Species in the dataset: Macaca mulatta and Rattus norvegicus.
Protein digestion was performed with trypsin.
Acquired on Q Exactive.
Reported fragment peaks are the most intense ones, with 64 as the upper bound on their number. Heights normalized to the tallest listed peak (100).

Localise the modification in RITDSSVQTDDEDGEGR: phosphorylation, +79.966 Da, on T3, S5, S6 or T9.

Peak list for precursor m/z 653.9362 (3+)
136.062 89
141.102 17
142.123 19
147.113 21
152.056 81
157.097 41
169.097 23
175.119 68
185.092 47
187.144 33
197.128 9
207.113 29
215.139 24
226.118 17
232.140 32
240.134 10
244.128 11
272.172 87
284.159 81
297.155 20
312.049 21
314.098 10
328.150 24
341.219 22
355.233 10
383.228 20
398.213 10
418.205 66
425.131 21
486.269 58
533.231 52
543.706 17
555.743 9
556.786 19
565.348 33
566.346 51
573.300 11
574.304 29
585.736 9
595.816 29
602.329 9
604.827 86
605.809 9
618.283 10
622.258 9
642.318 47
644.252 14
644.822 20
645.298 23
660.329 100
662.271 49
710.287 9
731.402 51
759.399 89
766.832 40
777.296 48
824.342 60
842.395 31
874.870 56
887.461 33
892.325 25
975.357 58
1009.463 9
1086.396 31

Putting the modification on T9 matches b6 at 660.329, b7 at 759.399 and b8 at 887.461; putting it on S6 does not. Agreement with b6 at 660.329, b7 at 759.399 and b8 at 887.461 is found for T9 but not for S5. A fit to b4 at 486.269, b6 at 660.329 and b7 at 759.399 is obtained with T9 and not with T3. T9 is the site: RITDSSVQT[Phospho]DDEDGEGR.

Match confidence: very strong
Peak labels: 660.329 = b6 | 759.399 = b7 | 175.119 = y1 | 418.205 = y4 | 486.269 = b4 | 975.357 = y9-H3PO4 | 533.231 = y5 | 731.402 = a7 | 662.271 = y6 | 777.296 = y7 | 642.318 = b6-H2O | 887.461 = b8 | 232.140 = y2 | 892.325 = y8 | 573.300 = b5